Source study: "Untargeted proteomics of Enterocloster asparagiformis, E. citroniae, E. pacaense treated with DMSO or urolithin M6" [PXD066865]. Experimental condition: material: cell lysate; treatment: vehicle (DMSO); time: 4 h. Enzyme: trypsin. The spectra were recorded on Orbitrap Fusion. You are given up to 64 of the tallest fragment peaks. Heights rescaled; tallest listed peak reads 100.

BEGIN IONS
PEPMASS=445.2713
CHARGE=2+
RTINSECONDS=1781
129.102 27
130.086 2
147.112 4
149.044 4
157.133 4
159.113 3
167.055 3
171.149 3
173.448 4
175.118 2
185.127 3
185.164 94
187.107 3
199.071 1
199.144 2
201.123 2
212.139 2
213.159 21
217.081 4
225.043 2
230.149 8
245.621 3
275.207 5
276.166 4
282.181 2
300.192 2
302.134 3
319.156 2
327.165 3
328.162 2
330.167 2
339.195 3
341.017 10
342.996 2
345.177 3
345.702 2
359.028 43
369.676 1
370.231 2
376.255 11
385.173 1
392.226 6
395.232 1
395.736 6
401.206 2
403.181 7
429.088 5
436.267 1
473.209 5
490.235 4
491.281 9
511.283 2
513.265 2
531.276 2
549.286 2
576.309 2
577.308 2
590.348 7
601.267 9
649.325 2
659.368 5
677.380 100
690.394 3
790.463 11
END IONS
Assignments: y1-H2O+ 129.102, y1-NH3+ 130.086, y1+ 147.112, internal-SV-CO 159.113, a2+ 185.164, internal-SV 187.107, internal-DT-H2O 199.071, internal-IS 201.123, internal-TK-H2O 212.139, b2+ 213.159, internal-DT 217.081, internal-TK 230.149, y2+ 275.207, b3-H2O+ 282.181, b3+ 300.192, internal-SVD 302.134, internal-DTK-H2O 327.165, y6++ 339.195, internal-DTK 345.177, y3+ 376.255, y7++ 395.736, internal-SVDT 403.181, p-H2O++ 436.267, y4+ 491.281, y5+ 590.348, y6-H2O+ 659.368, y6+ 677.380, y7+ 790.463
Sequence: VISVDTKK, probability 99%
Modified residues: none; Elemental formula: C39H72N10O13; Calculated mass: 888.5280 Da; Precursor mass error: +0.0 ppm; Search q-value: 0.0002; Residues the ladder does not order: none